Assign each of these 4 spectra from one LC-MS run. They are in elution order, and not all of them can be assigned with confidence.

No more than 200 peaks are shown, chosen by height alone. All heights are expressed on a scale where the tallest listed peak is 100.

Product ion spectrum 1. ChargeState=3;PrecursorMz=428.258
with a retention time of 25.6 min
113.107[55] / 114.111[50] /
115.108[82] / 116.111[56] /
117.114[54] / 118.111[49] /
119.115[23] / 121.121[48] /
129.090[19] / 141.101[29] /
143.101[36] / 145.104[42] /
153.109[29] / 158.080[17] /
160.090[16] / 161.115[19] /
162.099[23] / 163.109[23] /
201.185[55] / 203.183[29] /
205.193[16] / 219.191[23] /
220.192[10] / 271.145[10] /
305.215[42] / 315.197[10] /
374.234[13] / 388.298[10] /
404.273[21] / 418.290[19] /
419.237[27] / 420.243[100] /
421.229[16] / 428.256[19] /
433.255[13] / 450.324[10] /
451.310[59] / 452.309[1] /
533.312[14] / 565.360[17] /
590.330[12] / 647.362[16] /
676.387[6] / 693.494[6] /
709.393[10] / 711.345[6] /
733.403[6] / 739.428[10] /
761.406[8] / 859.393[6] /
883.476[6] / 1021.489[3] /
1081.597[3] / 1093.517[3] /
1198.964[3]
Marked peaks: none made
Interpretation: unknown

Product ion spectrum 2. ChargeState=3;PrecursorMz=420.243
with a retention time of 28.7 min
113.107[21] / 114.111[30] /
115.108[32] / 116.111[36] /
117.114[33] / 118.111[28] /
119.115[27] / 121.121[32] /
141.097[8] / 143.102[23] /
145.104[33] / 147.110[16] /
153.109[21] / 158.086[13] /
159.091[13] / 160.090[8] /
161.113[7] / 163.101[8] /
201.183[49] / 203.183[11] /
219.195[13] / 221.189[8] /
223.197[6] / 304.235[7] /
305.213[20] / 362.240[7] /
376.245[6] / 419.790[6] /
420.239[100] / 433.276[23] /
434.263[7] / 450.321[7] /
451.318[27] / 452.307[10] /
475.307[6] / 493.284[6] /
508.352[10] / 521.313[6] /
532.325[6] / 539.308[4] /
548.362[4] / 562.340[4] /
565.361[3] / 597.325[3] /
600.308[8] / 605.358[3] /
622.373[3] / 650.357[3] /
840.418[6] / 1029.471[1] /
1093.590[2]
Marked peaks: none made
Interpretation: unidentified

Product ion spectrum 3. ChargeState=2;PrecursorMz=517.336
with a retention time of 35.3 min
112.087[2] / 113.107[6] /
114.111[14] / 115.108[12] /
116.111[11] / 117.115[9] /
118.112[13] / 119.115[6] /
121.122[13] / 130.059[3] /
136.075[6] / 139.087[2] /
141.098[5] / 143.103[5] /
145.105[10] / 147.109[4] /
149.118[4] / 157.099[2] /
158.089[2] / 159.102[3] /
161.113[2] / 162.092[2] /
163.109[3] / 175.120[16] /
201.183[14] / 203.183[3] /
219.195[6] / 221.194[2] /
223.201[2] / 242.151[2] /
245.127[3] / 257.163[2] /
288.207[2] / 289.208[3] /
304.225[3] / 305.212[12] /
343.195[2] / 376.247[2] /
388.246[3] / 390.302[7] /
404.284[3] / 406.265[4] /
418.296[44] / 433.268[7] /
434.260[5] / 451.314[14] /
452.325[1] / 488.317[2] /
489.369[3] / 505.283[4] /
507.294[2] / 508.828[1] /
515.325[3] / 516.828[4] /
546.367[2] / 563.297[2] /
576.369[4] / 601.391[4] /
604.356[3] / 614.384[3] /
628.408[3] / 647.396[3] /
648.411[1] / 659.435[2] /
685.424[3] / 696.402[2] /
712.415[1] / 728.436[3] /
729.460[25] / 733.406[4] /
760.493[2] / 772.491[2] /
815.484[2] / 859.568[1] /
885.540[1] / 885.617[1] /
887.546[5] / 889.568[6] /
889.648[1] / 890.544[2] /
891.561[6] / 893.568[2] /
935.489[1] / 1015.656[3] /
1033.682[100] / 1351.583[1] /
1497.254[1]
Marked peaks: 175.120 y1; 114.111 tag reporter; 118.112 tag reporter; 121.122 tag reporter; 115.108 tag reporter; 116.111 tag reporter; 117.115 tag reporter; 119.115 tag reporter; 113.107 tag reporter; 406.265 b1; 576.369 b3; 647.396 b4; 515.325 y5; 628.408 y6; 112.087 imm R-17; 257.163 y2-17; 158.089 y1-17; 760.493 b5; 859.568 b6; 508.828 p-17(2+)
Interpretation: [iTRAQ8plex]-TLGAIVR
Confidence: 75%

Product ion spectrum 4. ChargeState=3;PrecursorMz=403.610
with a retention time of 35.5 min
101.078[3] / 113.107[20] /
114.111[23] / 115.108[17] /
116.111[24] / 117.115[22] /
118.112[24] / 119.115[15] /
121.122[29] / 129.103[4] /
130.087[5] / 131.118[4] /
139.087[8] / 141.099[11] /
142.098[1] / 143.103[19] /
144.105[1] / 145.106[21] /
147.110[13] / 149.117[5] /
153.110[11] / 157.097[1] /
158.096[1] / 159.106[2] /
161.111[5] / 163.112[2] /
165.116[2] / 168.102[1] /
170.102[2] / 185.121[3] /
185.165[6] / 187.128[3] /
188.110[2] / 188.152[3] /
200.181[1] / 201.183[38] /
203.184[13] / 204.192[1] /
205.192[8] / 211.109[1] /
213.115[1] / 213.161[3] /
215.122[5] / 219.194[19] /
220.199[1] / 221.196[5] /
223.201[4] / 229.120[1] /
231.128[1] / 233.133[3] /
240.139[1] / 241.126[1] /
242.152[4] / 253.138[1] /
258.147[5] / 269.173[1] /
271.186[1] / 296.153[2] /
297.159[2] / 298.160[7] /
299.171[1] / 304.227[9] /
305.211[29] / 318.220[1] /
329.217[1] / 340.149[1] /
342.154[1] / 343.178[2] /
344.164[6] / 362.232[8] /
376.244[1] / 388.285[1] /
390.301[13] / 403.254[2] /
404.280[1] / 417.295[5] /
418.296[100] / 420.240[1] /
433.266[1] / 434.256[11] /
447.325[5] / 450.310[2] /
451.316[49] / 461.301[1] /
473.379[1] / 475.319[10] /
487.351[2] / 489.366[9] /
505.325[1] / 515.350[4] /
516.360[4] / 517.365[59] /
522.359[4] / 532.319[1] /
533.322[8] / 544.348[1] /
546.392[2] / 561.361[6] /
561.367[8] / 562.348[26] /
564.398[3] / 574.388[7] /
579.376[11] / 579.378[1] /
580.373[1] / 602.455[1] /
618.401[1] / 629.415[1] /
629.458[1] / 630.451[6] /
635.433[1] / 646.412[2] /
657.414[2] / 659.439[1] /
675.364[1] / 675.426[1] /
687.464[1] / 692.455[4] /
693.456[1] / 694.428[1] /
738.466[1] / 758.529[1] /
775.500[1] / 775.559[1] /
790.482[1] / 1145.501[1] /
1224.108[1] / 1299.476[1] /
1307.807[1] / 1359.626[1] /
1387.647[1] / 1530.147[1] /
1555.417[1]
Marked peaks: none made
Interpretation: unassigned

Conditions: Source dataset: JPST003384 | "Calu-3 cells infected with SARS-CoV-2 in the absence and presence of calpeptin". This one is from Homo sapiens. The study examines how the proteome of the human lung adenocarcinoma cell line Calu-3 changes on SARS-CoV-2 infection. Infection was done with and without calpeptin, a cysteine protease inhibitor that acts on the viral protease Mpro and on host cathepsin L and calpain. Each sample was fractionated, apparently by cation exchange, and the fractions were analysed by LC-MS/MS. Experimental condition: strain: Calu-3; material: cells. Digestion enzyme: trypsin. Instrument | TripleTOF 5600.